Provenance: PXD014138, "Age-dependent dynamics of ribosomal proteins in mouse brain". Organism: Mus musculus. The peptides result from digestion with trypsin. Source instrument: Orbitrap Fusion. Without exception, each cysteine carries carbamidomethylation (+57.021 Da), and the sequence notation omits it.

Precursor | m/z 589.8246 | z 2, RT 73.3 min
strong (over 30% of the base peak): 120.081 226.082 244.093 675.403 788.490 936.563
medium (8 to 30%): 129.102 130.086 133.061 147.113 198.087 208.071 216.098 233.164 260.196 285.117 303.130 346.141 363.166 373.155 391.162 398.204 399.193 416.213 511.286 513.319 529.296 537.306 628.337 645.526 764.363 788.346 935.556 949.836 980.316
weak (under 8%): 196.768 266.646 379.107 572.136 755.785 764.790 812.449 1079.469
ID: NEFTVTLQVK
Est. probability: 90%
Other possibilities: nothing close
Modifications: none | Precursor error: +0.3 ppm | Protein: Prolactin-induced protein (Sval2, Q99N75) | Location: 49-58 | Species: Mus musculus | Precursor neutral mass: 1177.635 Da
Interpreted peaks:
ion	m/z
b2	244.093
b2-H2O	226.082
immonium F	120.081
y7	788.490
y8	935.556
b3	391.162
y1	147.113
y1-NH3	130.086
a2	216.098
b3-H2O	373.155
a3	363.166
y1-H2O	129.102